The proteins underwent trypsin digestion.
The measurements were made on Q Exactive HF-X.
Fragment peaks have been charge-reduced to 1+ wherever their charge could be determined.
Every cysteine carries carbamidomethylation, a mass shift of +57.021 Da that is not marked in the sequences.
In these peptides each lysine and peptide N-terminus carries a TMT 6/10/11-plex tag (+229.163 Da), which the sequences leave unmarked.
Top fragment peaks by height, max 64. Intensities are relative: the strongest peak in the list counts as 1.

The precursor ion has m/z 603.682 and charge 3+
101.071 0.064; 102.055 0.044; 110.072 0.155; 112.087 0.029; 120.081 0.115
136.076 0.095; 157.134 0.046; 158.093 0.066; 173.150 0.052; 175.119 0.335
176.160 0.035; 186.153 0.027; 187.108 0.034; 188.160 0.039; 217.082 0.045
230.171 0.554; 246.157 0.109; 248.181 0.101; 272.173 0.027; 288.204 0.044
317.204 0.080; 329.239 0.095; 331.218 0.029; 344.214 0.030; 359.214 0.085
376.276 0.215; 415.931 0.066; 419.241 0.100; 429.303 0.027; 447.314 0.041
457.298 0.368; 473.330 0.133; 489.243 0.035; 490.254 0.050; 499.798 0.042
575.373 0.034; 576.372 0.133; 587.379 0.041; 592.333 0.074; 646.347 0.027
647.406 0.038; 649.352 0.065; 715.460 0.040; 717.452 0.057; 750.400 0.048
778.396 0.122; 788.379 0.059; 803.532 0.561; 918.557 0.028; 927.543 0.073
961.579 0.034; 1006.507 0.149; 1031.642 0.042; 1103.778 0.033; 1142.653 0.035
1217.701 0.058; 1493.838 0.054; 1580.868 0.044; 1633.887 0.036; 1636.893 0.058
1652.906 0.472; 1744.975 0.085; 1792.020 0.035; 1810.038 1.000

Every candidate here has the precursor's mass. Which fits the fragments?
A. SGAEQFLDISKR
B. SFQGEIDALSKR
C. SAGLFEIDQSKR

(B)

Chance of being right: 0.99
Fragment matches: [(101.071, "Imm-Q"), (102.055, "Imm-E"), (112.087, "Imm-R-NH3"), (120.081, "Imm-F"), (158.093, "y1-NH3"), (175.119, "y1"), (230.171, "whole tag"), (317.204, "b1"), (592.333, "b3"), (649.352, "b4"), (750.400, "a5"), (778.396, "b5"), (803.532, "y5"), (918.557, "y6"), (1006.507, "b7"), (1031.642, "y7"), (1217.701, "y9")]